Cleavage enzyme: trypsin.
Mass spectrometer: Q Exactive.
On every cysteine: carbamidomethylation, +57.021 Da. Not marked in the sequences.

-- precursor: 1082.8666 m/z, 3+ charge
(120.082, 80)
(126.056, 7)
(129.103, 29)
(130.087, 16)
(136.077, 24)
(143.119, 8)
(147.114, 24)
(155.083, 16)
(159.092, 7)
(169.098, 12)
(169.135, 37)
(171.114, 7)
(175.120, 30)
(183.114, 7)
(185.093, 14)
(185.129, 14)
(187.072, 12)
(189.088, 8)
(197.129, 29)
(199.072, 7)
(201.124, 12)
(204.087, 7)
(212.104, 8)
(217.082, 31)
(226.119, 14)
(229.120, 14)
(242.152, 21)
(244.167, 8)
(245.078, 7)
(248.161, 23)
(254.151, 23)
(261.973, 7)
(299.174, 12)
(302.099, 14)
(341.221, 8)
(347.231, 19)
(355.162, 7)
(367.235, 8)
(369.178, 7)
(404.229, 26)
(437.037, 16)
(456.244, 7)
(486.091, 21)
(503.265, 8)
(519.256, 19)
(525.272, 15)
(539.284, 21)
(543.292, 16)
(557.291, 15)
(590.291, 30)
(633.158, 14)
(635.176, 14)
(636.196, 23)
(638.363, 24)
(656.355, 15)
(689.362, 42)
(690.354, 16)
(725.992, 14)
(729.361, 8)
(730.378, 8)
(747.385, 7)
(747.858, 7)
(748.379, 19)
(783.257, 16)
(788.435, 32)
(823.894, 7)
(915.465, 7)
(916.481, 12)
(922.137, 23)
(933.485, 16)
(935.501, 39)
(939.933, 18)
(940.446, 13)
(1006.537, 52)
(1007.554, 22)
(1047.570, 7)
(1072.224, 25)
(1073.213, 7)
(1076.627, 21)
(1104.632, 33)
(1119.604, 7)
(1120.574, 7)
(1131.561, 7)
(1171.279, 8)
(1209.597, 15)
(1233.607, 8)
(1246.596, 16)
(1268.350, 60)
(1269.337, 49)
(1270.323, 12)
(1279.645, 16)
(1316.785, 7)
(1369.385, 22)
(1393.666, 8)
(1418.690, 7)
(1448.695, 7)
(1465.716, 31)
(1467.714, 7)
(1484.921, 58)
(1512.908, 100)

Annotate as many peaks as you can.
175.120 y1
404.229 y3
519.256 y4
590.291 y5
689.362 y6
788.435 y7
935.501 y8
1006.537 y9
1279.645 y11
1465.716 y13
171.114 b2
341.221 b4
1131.561 b11
1246.596 b12
1393.666 b13
1448.695 y13-17
525.272 b6-18
143.119 a2
120.082 imm. F

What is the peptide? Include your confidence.
IGLGSDQLFAEDFTTSVGECIAFVVADTQR
ID confidence: 98%

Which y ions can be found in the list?
y1, y3, y4, y5, y6, y7, y8, y9, y11 and y13.